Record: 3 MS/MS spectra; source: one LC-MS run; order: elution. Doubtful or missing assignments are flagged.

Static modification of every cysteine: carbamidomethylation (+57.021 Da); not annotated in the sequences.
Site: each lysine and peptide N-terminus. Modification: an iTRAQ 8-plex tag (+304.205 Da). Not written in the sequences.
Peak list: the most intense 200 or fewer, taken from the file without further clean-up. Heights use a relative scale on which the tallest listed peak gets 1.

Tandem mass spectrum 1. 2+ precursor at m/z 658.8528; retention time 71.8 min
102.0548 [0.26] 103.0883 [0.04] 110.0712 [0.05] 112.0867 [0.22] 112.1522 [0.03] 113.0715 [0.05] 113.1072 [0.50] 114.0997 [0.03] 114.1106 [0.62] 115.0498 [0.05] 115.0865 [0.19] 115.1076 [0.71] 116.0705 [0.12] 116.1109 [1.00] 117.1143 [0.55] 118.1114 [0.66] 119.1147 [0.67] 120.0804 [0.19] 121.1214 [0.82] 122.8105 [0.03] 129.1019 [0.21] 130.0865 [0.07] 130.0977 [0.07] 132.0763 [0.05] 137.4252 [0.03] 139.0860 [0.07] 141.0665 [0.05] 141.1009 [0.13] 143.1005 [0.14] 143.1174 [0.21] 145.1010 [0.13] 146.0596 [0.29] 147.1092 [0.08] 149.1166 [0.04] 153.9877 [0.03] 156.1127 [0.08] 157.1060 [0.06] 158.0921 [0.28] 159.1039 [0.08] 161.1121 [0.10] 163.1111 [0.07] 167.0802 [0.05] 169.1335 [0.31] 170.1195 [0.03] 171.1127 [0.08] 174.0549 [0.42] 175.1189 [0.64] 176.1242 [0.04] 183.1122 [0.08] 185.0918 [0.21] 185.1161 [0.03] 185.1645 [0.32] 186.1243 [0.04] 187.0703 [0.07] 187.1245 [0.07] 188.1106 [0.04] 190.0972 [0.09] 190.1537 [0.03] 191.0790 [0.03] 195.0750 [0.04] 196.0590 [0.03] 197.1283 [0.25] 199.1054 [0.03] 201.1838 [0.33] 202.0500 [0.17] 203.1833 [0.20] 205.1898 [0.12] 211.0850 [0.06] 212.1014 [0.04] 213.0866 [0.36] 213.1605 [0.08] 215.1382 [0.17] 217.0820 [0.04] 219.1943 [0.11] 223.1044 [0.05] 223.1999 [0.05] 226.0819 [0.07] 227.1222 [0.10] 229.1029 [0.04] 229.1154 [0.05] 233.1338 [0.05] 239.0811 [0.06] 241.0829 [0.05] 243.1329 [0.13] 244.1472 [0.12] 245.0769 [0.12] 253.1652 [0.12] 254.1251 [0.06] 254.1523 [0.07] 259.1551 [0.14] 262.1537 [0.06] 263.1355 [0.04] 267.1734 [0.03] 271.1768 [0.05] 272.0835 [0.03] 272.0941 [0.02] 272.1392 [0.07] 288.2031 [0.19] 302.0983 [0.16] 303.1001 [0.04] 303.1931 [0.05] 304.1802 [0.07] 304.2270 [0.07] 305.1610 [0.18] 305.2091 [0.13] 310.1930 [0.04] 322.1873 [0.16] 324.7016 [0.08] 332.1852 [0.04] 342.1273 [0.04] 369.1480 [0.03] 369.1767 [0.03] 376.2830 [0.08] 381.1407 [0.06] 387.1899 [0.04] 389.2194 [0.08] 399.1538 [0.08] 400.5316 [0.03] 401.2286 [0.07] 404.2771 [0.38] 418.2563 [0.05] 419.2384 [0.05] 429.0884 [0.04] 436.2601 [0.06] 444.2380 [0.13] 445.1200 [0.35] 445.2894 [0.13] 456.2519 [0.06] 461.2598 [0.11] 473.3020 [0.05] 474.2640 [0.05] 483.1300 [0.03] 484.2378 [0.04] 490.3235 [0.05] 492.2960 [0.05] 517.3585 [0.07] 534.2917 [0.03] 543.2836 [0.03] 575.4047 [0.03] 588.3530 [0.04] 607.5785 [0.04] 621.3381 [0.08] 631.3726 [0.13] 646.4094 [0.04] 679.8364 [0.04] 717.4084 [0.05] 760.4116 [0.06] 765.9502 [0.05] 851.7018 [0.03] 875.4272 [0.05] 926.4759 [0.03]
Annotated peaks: none made
Peptide candidates: unknown

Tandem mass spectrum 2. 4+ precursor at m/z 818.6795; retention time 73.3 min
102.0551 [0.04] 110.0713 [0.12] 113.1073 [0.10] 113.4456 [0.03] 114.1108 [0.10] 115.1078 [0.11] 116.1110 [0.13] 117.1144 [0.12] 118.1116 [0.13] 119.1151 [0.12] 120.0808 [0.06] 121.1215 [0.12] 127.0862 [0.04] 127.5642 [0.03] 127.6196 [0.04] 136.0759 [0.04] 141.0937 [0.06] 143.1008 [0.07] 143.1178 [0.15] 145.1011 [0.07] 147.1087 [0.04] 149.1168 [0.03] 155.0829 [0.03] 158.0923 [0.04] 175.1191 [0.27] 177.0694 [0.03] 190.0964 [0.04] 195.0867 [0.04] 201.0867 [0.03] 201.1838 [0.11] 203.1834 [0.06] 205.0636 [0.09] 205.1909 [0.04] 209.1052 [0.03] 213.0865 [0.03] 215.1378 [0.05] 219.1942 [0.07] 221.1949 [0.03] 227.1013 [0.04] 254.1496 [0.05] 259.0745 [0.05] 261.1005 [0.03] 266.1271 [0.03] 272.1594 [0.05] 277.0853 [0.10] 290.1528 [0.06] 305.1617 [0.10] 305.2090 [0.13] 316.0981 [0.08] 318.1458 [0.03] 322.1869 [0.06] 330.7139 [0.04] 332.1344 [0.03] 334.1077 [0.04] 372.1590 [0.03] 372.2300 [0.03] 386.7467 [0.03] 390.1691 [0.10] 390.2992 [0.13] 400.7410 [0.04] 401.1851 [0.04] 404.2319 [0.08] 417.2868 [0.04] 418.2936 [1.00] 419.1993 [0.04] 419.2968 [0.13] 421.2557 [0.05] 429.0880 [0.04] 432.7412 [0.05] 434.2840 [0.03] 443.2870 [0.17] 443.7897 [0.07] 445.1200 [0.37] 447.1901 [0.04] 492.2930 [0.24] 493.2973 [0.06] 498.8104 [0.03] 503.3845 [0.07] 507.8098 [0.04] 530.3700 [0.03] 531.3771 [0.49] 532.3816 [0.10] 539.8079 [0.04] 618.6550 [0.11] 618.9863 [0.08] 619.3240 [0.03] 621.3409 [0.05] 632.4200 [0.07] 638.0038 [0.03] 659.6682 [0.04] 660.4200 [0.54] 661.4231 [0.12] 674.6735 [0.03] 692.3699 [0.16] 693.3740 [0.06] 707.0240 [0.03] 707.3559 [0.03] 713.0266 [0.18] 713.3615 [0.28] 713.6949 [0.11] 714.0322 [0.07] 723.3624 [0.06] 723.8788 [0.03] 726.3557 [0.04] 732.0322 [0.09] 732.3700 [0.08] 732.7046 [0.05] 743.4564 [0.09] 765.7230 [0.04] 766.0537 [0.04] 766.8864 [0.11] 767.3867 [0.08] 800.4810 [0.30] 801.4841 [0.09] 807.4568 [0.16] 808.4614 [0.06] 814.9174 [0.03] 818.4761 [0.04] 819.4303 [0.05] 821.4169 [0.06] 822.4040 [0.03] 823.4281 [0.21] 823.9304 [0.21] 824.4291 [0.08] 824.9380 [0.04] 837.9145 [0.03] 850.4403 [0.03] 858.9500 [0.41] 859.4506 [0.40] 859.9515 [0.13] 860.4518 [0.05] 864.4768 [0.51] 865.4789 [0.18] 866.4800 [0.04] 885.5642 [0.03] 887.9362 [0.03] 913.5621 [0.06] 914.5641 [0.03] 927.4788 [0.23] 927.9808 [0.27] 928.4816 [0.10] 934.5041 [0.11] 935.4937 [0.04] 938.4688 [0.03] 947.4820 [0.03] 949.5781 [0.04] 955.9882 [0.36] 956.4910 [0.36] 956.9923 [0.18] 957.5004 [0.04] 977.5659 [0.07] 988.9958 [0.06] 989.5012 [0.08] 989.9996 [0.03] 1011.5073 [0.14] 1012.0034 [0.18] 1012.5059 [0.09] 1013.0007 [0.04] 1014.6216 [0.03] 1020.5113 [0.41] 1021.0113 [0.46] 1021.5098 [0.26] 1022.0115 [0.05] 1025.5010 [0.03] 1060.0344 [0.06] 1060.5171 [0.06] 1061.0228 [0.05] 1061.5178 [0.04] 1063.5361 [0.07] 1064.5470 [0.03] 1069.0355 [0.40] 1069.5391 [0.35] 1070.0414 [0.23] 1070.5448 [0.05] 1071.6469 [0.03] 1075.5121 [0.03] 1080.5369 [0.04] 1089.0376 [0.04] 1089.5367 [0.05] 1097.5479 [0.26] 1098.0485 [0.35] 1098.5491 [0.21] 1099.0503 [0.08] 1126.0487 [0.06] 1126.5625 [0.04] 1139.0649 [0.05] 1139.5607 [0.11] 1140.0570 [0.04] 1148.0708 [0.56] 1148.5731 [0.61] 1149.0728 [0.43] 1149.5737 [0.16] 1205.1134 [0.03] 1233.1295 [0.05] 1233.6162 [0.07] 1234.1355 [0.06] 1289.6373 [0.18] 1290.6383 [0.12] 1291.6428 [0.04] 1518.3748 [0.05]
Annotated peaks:
  175.1191 y(1)
  322.1869 y(2)
  421.2557 y(3)
  492.2930 y(4)
  621.3409 y(5)
  692.3699 y(6)
  821.4169 y(7)
  934.5041 y(8)
  1063.5361 y(9)
  1289.6373 y(11)
  723.3624 y(12)++
  766.8864 y(13)++
  823.4281 y(14)++
  858.9500 y(15)++
  927.4788 y(16)++
  618.6550 y(16)+++
  955.9882 y(17)++
  1020.5113 y(18)++
  1069.0355 y(19)++
  713.0266 y(19)+++
  1097.5479 y(20)++
  732.0322 y(20)+++
  1148.0708 y(21)++
  765.7230 y(21)+++
  1233.1295 y(23)++
  418.2936 b(1)
  531.3771 b(2)
  660.4200 b(3)
  807.4568 b(4)
  864.4768 b(5)
  977.5659 b(6)
  158.0923 y(1)-NH3
  305.1617 y(2)-NH3
  404.2319 y(3)-NH3
  814.9174 y(14)-NH3++
  850.4403 y(15)-NH3++
  947.4820 y(17)-NH3++
  1011.5073 y(18)-H2O++
  1060.0344 y(19)-H2O++
  1060.5171 y(19)-NH3++
  1089.0376 y(20)-NH3++
  1139.0649 y(21)-H2O++
  1139.5607 y(21)-NH3++
  743.4564 b(4)-CH4SO
  800.4810 b(5)-CH4SO
  913.5621 b(6)-CH4SO
  1014.6216 b(7)-CH4SO
  1071.6469 b(8)-CH4SO
  390.2992 a(1)
  503.3845 a(2)
  632.4200 a(3)
  949.5781 a(6)
  127.0862 internal-GP-CO
  155.0829 internal-GP
  177.0694 internal-M[Oxidation]G-CO
  195.0867 internal-GH
  201.0867 internal-EA
  205.0636 internal-M[Oxidation]G
  209.1052 internal-HA
  215.1378 internal-IT
  227.1013 internal-PE
  254.1496 internal-GIT-H2O
  259.0745 internal-EM[Oxidation]-H2O
  266.1271 internal-GHA
  272.1594 internal-GIT
  277.0853 internal-EM[Oxidation]
  316.0981 internal-EM[Oxidation]G-H2O
  318.1458 internal-M[Oxidation]GI
  334.1077 internal-EM[Oxidation]G
  372.1590 internal-LEM[Oxidation]-H2O
  390.1691 internal-LEM[Oxidation]
  419.1993 internal-M[Oxidation]GIT
  447.1901 internal-LEM[Oxidation]G
  102.0551 immonium E
  110.0713 immonium H
  305.2090 intact tag
  113.1073 reporter ion
  114.1108 reporter ion
  115.1078 reporter ion
  116.1110 reporter ion
  117.1144 reporter ion
  118.1116 reporter ion
  119.1151 reporter ion
  121.1215 reporter ion
  419.2968 b(1) isotope
  493.2973 y(4) isotope
  532.3816 b(2) isotope
  618.9863 y(16)+++ isotope
  619.3240 y(16)+++ 2nd isotope
  661.4231 b(3) isotope
  693.3740 y(6) isotope
  713.3615 y(19)+++ isotope
  713.6949 y(19)+++ 2nd isotope
  714.0322 y(19)+++ 3rd isotope
  732.3700 y(20)+++ isotope
  732.7046 y(20)+++ 2nd isotope
  766.0537 y(21)+++ isotope
  767.3867 y(13)++ isotope
  801.4841 b(5)-CH4SO isotope
  808.4614 b(4) isotope
  823.9304 y(14)++ isotope
  824.4291 y(14)++ 2nd isotope
  824.9380 y(14)++ 3rd isotope
  859.4506 y(15)++ isotope
  859.9515 y(15)++ 2nd isotope
  860.4518 y(15)++ 3rd isotope
  865.4789 b(5) isotope
  866.4800 b(5) 2nd isotope
  914.5641 b(6)-CH4SO isotope
  927.9808 y(16)++ isotope
  928.4816 y(16)++ 2nd isotope
  935.4937 y(8) isotope
  956.4910 y(17)++ isotope
  956.9923 y(17)++ 2nd isotope
  957.5004 y(17)++ 3rd isotope
  1012.0034 y(18)-H2O++ isotope
  1012.5059 y(18)-H2O++ 2nd isotope
  1013.0007 y(18)-H2O++ 3rd isotope
  1021.0113 y(18)++ isotope
  1021.5098 y(18)++ 2nd isotope
  1022.0115 y(18)++ 3rd isotope
  1061.0228 y(19)-NH3++ isotope
  1061.5178 y(19)-NH3++ 2nd isotope
  1064.5470 y(9) isotope
  1069.5391 y(19)++ isotope
  1070.0414 y(19)++ 2nd isotope
  1070.5448 y(19)++ 3rd isotope
  1089.5367 y(20)-NH3++ isotope
  1098.0485 y(20)++ isotope
  1098.5491 y(20)++ 2nd isotope
  1099.0503 y(20)++ 3rd isotope
  1140.0570 y(21)-NH3++ isotope
  1148.5731 y(21)++ isotope
  1149.0728 y(21)++ 2nd isotope
  1149.5737 y(21)++ 3rd isotope
  1233.6162 y(23)++ isotope
  1234.1355 y(23)++ 2nd isotope
  1290.6383 y(11) isotope
  1291.6428 y(11) 2nd isotope
Peptide candidates:
- ILEM[Oxidation]GITGPEGHALSRPEELEAEAVFR (0.99)
Formula: C136[13C]7H231N38[15N]O46S

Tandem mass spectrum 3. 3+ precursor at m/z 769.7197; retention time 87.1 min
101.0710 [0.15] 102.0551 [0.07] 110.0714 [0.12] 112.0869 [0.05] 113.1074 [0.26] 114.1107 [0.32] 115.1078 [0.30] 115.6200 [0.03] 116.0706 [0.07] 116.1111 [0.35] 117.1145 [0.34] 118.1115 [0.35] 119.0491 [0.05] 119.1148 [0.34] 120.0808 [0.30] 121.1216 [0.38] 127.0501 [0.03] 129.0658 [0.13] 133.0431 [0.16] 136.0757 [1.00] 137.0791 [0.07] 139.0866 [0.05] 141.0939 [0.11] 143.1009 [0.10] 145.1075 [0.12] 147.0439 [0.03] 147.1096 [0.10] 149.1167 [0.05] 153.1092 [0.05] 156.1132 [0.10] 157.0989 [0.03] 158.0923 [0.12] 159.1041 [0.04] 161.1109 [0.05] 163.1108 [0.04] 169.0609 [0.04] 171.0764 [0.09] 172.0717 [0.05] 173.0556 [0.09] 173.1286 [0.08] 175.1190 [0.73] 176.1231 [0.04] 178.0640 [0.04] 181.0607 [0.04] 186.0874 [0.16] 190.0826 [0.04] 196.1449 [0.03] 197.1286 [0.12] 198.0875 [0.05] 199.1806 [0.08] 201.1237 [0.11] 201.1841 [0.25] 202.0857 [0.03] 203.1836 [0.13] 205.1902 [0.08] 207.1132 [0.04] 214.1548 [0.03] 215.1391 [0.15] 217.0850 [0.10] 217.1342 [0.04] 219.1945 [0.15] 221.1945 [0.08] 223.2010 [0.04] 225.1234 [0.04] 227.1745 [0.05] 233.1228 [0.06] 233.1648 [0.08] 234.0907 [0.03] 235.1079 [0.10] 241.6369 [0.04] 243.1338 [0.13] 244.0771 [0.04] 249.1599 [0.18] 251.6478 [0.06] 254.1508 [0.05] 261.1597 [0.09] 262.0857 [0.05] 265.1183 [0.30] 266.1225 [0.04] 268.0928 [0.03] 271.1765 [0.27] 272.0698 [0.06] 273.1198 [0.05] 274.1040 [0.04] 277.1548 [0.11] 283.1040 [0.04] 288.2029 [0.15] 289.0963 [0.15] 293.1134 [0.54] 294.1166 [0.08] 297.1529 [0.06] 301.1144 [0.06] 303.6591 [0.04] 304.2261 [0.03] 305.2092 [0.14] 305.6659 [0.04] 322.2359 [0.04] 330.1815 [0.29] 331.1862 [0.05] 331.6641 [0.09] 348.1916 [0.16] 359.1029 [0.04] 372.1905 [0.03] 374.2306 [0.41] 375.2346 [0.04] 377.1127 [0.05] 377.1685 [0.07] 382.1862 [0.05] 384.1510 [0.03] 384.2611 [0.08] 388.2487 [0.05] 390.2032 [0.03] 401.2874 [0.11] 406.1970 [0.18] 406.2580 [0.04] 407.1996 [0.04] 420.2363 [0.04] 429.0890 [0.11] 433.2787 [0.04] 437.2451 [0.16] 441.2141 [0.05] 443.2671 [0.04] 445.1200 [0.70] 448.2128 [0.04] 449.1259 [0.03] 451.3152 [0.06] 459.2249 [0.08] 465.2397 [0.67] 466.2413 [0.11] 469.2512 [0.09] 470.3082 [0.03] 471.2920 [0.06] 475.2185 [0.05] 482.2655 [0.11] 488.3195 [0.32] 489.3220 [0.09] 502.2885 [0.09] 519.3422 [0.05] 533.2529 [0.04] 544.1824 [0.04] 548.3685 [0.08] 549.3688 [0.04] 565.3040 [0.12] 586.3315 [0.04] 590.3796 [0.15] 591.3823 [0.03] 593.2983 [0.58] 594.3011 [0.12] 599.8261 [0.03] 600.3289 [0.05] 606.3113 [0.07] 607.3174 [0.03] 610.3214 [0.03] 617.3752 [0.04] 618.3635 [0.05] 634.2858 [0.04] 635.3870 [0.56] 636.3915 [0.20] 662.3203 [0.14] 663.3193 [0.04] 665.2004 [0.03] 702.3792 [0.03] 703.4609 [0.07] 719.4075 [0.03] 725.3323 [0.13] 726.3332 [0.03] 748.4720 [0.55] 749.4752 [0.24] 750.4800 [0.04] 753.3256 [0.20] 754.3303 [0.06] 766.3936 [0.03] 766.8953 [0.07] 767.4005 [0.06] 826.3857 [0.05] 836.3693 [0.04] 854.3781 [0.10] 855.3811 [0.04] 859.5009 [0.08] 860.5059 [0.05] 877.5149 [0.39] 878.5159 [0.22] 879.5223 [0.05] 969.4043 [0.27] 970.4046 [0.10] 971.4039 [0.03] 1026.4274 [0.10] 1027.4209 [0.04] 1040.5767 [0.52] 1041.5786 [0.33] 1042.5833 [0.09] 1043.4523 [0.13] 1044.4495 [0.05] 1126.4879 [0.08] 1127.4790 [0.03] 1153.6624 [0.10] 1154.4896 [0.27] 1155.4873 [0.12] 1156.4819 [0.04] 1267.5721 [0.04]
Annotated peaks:
  175.1190 y(1)
  288.2029 y(2)
  401.2874 y(3)
  488.3195 y(4)
  635.3870 y(5)
  748.4720 y(6)
  877.5149 y(7)
  1040.5767 y(8)
  1153.6624 y(9)
  465.2397 b(1)
  593.2983 b(2)
  753.3256 b(3)
  854.3781 b(4)
  969.4043 b(5)
  1026.4274 b(6)
  1154.4896 b(7)
  1267.5721 b(8)
  158.0923 y(1)-NH3
  271.1765 y(2)-NH3
  384.2611 y(3)-NH3
  470.3082 y(4)-H2O
  471.2920 y(4)-NH3
  617.3752 y(5)-H2O
  618.3635 y(5)-NH3
  859.5009 y(7)-H2O
  836.3693 b(4)-H2O
  437.2451 a(1)
  565.3040 a(2)
  725.3323 a(3)
  826.3857 a(4)
  1126.4879 a(7)
  173.0556 internal-DG
  173.1286 internal-SL-CO
  186.0874 internal-GQ
  199.1806 internal-LI-CO
  201.1237 internal-SL
  207.1132 internal-FS-CO
  215.1391 internal-EI-CO
  217.0850 internal-TD
  225.1234 internal-EI-H2O
  227.1745 internal-LI
  233.1648 internal-IF-CO
  234.0907 internal-CT-CO
  235.1079 internal-FS
  243.1338 internal-EI
  244.0771 internal-CT-H2O
  249.1599 internal-IY-CO
  261.1597 internal-IF
  262.0857 internal-CT
  265.1183 internal-YE-CO
  274.1040 internal-TDG
  277.1548 internal-IY
  289.0963 internal-QC
  293.1134 internal-YE
  301.1144 internal-DGQ
  330.1815 internal-IFS-H2O
  348.1916 internal-IFS
  359.1029 internal-CTD-H2O
  372.1905 internal-EIF-H2O
  377.1127 internal-CTD
  390.2032 internal-EIF
  406.1970 internal-IYE
  101.0710 immonium Q
  102.0551 immonium E
  112.0869 immonium R-NH3
  133.0431 immonium C(cam)
  136.0757 immonium Y
  305.2092 intact tag
  113.1074 reporter ion
  114.1107 reporter ion
  115.1078 reporter ion
  116.1111 reporter ion
  117.1145 reporter ion
  118.1115 reporter ion
  119.1148 reporter ion
  121.1216 reporter ion
  137.0791 immonium Y isotope
  176.1231 y(1) isotope
  266.1225 internal-YE-CO isotope
  294.1166 internal-YE isotope
  331.1862 internal-IFS-H2O isotope
  407.1996 internal-IYE isotope
  466.2413 b(1) isotope
  489.3220 y(4) isotope
  594.3011 b(2) isotope
  636.3915 y(5) isotope
  726.3332 a(3) isotope
  749.4752 y(6) isotope
  750.4800 y(6) 2nd isotope
  754.3303 b(3) isotope
  855.3811 b(4) isotope
  860.5059 y(7)-H2O isotope
  878.5159 y(7) isotope
  879.5223 y(7) 2nd isotope
  970.4046 b(5) isotope
  971.4039 b(5) 2nd isotope
  1027.4209 b(6) isotope
  1041.5786 y(8) isotope
  1042.5833 y(8) 2nd isotope
  1127.4790 a(7) isotope
  1155.4873 b(7) isotope
  1156.4819 b(7) 2nd isotope
Peptide candidates:
- CQCTDGQIYEIFSLIR (0.99)
Formula: C93[13C]7H159N26[15N]O31S2

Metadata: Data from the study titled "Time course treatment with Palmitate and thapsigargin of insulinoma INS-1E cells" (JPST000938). The origin of the sample is Rattus rattus. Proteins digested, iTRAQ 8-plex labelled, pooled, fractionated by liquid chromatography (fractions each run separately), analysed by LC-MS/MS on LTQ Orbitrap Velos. Sample conditions: material: INS-1E insulinoma cells; strain: INS-1E. Proteolysis: trypsin. Spectra from LTQ Orbitrap Velos, fragmentation method HCD.